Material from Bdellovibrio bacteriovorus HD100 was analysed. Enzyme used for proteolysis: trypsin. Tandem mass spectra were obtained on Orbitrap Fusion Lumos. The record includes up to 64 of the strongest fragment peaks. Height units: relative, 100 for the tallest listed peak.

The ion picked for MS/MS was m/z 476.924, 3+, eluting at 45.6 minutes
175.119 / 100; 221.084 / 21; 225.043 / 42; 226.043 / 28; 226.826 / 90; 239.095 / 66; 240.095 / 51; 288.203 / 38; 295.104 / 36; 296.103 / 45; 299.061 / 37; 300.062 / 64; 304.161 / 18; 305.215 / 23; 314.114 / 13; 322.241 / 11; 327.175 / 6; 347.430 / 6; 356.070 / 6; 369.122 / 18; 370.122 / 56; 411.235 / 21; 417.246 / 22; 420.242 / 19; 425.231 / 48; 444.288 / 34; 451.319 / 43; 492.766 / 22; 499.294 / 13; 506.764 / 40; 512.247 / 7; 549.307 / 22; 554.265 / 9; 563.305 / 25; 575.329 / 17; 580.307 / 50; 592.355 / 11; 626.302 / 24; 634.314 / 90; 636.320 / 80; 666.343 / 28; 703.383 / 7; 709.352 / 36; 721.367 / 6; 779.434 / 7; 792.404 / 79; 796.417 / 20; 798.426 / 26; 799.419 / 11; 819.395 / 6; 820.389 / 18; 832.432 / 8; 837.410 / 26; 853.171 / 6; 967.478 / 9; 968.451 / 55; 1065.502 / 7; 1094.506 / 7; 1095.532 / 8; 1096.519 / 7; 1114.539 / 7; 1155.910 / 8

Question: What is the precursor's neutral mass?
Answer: 1427.750 Da = 3 × (m/z − 1.00728).

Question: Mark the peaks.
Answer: y1 (175.119), y2 (304.161), y3 (417.246), y4 (580.307), y5 (709.352), y6 (837.410), y7 (968.451), b2 (592.355), b4^2 (425.231), b5^2 (506.764), b6^2 (563.305), y6-H2O (819.395), y6-NH3 (820.389), b2-NH3 (575.329), b3-NH3 (703.383), b4-NH3 (832.432), cleaved tag (305.215)

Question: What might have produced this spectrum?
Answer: (tmtpro)-RMQEYLER [secure]

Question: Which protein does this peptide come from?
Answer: Protein-arginine deiminase C-terminal domain-containing protein (Bd1936, Q6MLS0), residues 354 to 361.

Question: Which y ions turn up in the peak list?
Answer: y1, y2, y3, y4, y5, y6 and y7.

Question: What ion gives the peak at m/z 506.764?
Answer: What appears at m/z 506.764 is b5^2, namely the first 5 residues (RMQEY), charge 2+.